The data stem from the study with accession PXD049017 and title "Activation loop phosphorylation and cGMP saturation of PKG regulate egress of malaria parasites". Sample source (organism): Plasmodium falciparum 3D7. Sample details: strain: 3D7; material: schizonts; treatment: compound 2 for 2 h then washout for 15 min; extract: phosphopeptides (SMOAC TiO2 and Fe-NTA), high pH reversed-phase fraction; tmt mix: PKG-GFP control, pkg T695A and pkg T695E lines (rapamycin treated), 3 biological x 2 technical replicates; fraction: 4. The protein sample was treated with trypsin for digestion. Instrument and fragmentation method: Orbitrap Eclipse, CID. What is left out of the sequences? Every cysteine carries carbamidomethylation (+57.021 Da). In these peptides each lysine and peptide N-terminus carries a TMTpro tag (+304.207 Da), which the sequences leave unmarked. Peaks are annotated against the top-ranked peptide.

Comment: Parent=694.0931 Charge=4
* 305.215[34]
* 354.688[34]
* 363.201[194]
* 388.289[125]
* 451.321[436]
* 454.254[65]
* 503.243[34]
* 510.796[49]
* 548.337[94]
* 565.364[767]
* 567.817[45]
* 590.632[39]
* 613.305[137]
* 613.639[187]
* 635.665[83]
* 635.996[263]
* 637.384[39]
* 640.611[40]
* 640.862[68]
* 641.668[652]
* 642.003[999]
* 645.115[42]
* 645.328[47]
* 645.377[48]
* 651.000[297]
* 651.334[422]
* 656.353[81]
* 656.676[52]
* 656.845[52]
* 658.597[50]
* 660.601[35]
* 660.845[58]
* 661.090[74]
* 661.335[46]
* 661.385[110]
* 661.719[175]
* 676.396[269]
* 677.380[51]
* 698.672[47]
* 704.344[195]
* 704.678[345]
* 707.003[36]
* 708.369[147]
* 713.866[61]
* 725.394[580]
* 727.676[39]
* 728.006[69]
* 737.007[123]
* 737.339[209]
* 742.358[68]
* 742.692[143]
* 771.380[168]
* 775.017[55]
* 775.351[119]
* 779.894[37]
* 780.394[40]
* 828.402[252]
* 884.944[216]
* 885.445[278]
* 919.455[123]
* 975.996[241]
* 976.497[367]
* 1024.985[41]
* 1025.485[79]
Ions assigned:
  451.321 y1
  565.364 y2
  725.394 y3
  363.201 y3(2+)
  503.243 y5(2+)
  656.353 b8(2+)
  713.866 b9(2+)
  771.380 b10(2+)
  828.402 b11(2+)
  884.944 b12(2+)
  1024.985 b14(2+)
  737.007 b15(3+)
  775.017 b16(3+)
  548.337 y2-NH3
  708.369 y3-NH3
  354.688 y3-NH3(2+)
  454.254 y5-H3PO4(2+)
  510.796 y6-H3PO4(2+)
  567.817 y7-H3PO4(2+)
  919.455 b13-H3PO4(2+)
  975.996 b14-H3PO4(2+)
  305.215 whole tag
  737.339 b15(3+)+i
  775.351 b16(3+)+i
  885.445 b12(2+)+i
  976.497 b14-H3PO4(2+)+i
  1025.485 b14(2+)+i
Rank 1: ERHNIIEDDDNIS[+79.9663]LCNK (confidence 0.99)
PTMs: phosphorylation on S13; Formula: C100[13C]14H188N29[15N]4O42PS; Precursor error: +1.2 ppm; Bonds covered: 8 of 16; Protein match: Chloroquine resistance marker protein (PF3D7_1343800, C0H5G6); Position in protein: 2385-2401; Species: Plasmodium falciparum; Residues whose order the peaks leave open: E1-D8, S13-L14